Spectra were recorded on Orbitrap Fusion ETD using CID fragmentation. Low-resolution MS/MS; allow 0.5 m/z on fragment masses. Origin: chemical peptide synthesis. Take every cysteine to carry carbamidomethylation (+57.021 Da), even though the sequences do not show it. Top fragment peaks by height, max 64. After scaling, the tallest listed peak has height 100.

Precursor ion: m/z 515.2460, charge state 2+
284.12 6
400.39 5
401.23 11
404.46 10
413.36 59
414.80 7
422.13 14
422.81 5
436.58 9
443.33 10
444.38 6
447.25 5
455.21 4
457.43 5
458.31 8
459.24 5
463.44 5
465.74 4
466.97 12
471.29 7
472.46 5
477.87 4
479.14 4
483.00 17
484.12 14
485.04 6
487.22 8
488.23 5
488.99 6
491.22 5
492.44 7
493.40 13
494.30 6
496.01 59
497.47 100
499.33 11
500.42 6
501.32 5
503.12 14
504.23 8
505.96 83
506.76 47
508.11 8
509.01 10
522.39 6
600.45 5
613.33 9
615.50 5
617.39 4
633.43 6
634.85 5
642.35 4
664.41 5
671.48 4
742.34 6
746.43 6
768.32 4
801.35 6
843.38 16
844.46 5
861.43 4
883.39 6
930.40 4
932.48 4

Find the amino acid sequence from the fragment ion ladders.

The precursor sits at m/z 515.2460 with charge 2+, so the neutral mass is 1028.477 Da.

Reading the y ions from the C-terminus, with water plus a proton (19.018) as the start:
y2 284.12: +265.10 = a gap consistent with H + K/Q
y? 613.33: +329.21 = a gap that this step does not resolve
y? 742.34: +129.01 = E
y? 843.38: +101.04 = T
y? 930.40: +87.02 = S
What remains between the final y ion and the whole peptide (MH+)? 99.08 = V

b ladder, starting at 1.007 for a proton, read from the N-terminus:
b? 746.43: +745.42 = a gap that this step does not resolve
b? 883.39: +136.96 = H
MH+ - H2O - last b ion: 128.08 = K/Q

Putting the steps together: VSTE<329.21>H(K/Q). This is not a full sequence.

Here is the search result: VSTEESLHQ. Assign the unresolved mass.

329.21: ESL, 329.159 by calculation
Total: 1028.477 Da calculated, 1028.477 Da from the precursor.

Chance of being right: 99%
Identified fragments: {"y2": 284.12, "y7-H2O^2": 413.36, "y7^2": 422.13, "precursor-H2O^2": 505.96, "y5": 613.33, "y6": 742.34, "b7": 746.43, "y7": 843.38, "y7 M+1": 844.46, "b8": 883.39, "y8": 930.40}